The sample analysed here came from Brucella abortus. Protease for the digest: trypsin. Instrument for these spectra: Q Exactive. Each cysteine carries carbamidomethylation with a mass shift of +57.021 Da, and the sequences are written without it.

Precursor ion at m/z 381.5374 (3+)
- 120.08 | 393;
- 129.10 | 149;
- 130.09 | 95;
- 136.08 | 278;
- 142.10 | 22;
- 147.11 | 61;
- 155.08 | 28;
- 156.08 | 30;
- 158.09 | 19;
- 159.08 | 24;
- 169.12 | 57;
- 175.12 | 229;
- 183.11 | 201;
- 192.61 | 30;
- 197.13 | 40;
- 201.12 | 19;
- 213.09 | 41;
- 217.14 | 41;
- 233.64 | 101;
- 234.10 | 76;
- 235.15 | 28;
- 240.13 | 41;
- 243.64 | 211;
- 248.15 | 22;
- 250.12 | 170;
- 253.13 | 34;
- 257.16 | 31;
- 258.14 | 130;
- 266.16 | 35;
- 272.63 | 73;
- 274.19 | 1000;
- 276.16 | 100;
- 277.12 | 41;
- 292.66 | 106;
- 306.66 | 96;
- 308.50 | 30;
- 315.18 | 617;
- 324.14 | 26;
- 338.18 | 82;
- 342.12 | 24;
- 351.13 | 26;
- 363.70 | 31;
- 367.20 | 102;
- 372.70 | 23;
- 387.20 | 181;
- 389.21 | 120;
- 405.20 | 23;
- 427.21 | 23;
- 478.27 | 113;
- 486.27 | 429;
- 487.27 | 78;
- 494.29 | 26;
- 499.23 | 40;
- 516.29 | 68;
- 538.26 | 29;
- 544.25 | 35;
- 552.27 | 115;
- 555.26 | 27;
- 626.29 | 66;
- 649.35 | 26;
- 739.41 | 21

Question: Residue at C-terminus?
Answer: Arginine, symbol R.

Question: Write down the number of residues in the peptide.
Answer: Number of residues: 9.

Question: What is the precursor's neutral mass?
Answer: Computed: 1141.590 Da. Method: (m/z − 1.00728) × 3.

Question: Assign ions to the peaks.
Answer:
ion	m/z
y1 +R	175.12
y2 +V	274.19
y3 +D	389.21
y4 +P	486.27
y4^2+	243.64
b2 +HK	266.16
y1-NH3	158.09
y2-NH3	257.16
b2-H2O	248.15
immonium Y	136.08

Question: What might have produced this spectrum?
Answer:
1) HKDIYPDVR - 95%